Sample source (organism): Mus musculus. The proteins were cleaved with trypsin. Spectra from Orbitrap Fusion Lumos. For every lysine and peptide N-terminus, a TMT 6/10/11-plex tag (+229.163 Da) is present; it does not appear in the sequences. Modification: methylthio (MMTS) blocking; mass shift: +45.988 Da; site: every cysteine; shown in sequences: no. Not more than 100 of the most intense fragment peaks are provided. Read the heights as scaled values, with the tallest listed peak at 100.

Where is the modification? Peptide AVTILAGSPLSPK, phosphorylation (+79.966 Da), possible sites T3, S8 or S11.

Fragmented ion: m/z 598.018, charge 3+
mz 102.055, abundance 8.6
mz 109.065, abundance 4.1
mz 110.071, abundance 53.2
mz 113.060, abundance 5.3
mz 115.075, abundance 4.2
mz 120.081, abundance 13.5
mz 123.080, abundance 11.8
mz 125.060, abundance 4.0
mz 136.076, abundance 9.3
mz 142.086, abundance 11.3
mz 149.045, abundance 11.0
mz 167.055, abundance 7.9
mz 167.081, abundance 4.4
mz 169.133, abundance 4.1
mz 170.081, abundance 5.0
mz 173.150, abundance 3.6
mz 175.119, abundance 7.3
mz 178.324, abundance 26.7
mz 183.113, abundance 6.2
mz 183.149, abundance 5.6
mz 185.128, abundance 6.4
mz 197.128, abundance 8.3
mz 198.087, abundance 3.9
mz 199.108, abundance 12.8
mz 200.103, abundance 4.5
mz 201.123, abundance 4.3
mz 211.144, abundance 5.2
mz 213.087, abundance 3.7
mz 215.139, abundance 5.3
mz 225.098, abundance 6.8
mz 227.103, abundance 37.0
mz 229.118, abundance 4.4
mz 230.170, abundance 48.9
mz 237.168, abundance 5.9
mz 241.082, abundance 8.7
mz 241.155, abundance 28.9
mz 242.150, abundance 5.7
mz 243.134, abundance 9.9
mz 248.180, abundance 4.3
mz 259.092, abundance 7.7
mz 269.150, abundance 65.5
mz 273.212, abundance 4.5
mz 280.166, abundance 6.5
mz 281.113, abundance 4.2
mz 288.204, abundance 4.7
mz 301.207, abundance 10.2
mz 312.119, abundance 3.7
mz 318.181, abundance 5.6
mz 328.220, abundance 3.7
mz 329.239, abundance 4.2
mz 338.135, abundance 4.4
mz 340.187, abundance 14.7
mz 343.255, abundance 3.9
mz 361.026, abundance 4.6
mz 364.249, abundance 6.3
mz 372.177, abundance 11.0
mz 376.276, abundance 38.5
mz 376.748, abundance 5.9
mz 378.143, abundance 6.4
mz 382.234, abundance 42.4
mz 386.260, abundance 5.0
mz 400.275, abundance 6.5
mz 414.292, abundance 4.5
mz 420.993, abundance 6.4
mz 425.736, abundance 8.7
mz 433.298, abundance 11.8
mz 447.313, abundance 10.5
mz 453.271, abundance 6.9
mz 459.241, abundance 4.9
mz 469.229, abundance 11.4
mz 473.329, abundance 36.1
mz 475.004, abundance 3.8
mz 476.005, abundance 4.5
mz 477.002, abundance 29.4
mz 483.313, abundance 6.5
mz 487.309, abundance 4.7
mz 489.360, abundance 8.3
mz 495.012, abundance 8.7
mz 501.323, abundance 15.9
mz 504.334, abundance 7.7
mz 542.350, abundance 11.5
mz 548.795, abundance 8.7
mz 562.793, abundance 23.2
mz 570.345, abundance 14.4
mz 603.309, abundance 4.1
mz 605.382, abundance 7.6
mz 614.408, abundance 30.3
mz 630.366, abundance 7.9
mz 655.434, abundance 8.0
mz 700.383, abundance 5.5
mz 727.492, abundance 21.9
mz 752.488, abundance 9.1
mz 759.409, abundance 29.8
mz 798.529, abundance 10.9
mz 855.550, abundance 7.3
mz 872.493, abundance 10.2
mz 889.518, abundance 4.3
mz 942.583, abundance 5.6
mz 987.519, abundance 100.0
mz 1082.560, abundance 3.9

AVTILAGSPLS[Phospho]PK, with S11 as the site. Ion(s) y5++ at 425.736 and b8 at 942.583: match for S11, no match for S8. The signal assigned to b3 at 501.323, b4 at 614.408 and b5 at 727.492 is compatible with S11 and not with T3.

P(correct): 99%
Peak annotations:
- 376.276: y1
- 473.329: y2
- 237.168: y2++
- 425.736: y5++
- 301.207: b1
- 400.275: b2
- 501.323: b3
- 614.408: b4
- 727.492: b5
- 798.529: b6
- 855.550: b7
- 942.583: b8
- 542.350: y3-H3PO4
- 655.434: y4-H3PO4
- 328.220: y4-H3PO4++
- 752.488: y5-H3PO4
- 376.748: y5-H3PO4++
- 483.313: b3-H2O
- 273.212: a1
- 242.150: LAG internal
- 378.143: PLS[Phospho] internal
- 230.170: cleaved tag